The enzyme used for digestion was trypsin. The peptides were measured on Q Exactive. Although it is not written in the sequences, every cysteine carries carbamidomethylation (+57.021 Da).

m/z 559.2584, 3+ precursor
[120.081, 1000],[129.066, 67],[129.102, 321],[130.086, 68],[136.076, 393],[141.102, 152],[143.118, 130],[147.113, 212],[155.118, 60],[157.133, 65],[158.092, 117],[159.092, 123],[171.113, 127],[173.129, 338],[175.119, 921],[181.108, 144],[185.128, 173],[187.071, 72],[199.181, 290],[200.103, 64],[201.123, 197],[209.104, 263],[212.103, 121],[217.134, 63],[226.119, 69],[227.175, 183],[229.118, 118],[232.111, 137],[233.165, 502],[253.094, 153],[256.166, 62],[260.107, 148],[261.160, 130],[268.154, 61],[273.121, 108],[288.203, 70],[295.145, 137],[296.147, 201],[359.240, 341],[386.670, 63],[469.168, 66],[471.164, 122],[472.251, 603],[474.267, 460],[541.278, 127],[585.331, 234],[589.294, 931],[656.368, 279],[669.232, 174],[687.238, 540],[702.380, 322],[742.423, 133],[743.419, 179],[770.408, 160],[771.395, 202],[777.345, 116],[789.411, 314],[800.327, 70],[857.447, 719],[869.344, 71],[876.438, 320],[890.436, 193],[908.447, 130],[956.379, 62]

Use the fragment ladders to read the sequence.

Precursor: m/z 559.2584; charge: 3+; neutral mass: 1674.753 Da.

The y series goes from the C-terminus, and its starting value is water plus a proton (19.018):
y1 175.119: +156.101 = R
y2 288.203: +113.084 = L/I
y3 359.240: +71.037 = A
y4 474.267: +115.027 = D
y5 589.294: +115.027 = D
y6 702.380: +113.086 = L/I
y7 789.411: +87.031 = S
y8 876.438: +87.027 = S
Difference between MH+ and the last y ion: 799.32 = a gap, left open

b ladder as read from the N-terminus, with a proton (1.007) as the base:
b? 471.164: +470.157 = a gap, left open
b? 687.238: +216.074 = possibly D + T, or E + S
b? 800.327: +113.089 = L/I

Reading, N- to C-terminus: {470.157}{216.074}LSSLDDALR (unresolved stretches are given as masses). Any L could be I.

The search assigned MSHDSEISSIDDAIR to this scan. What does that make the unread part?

470.157 Da is MSHD, whose residues add up to 470.158.
216.074 Da is SE, whose residues add up to 216.075.
The whole peptide comes to 1674.752 Da, against 1674.753 measured.

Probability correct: 0.99
Identified fragments:
y1-NH3+	158.092
y1+	175.119
y2+	288.203
y3+	359.240
int(HDSE)	469.168
b4+	471.164
y4+	474.267
y5+	589.294
b6-H2O+	669.232
b6+	687.238
y6+	702.380
y7-H2O+	771.395
y7+	789.411
b7+	800.327
b8-H2O+	869.344
y8+	876.438
b9-H2O+	956.379
Probable co-eluting peptide: LFSNALPAER (2+, m/z 559.30): b2+ 261.160, y4+ 472.251, y5+ 585.331, y6+ 656.368, y8+ 857.447